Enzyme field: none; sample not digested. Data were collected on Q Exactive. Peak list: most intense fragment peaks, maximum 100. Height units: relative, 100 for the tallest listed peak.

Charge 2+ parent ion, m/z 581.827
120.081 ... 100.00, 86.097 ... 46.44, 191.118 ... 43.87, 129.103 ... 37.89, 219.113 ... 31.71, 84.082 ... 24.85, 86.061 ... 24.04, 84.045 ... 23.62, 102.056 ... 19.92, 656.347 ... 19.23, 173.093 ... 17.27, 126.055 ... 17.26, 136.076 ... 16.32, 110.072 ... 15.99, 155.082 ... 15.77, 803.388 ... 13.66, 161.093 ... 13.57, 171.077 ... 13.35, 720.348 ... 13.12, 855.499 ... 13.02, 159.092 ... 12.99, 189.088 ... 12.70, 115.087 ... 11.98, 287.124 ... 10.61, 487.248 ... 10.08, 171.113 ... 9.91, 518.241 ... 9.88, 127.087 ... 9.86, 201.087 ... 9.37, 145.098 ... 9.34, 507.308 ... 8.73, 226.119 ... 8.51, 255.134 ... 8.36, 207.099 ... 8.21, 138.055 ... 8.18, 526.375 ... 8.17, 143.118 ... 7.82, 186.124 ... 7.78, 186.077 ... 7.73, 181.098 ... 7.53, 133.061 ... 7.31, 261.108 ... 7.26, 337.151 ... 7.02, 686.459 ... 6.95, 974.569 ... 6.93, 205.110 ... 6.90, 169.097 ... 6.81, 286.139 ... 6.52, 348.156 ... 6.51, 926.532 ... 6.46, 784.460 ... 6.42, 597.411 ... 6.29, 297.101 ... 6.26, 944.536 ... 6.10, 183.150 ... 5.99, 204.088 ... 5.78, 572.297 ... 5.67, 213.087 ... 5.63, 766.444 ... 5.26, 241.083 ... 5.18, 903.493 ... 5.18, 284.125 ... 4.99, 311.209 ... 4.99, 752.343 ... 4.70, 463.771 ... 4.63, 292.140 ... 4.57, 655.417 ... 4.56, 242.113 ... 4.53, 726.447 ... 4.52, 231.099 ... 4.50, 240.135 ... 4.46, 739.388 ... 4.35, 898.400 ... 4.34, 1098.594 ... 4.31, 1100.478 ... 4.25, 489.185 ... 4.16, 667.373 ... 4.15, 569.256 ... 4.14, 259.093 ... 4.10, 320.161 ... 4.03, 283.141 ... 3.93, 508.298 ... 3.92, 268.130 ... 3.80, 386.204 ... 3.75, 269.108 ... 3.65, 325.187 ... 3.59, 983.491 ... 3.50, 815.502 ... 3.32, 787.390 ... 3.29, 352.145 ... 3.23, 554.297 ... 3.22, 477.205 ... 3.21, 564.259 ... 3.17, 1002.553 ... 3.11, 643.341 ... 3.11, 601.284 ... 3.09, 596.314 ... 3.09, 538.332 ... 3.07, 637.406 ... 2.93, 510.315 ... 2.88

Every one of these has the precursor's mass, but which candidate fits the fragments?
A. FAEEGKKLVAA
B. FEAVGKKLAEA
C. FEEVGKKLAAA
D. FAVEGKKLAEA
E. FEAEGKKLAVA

A. b and y ions matched: 10 for A, 3 for B, 3 for C, 3 for D and 6 for E.

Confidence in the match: 0.98
Fragment ions:
- 84.045: immonium E-H2O
- 84.082: immonium K-NH3
- 86.097: immonium L/I
- 102.056: immonium E
- 120.081: immonium F
- 161.093: y2
- 191.118: a2
- 219.113: b2
- 320.161: a3
- 348.156: b3
- 463.771: y9-H2O++
- 477.205: b4
- 508.298: y10++
- 686.459: y7
- 815.502: y8
- 903.493: b8
- 926.532: y9-H2O
- 944.536: y9
- 974.569: a9
- 1002.553: b9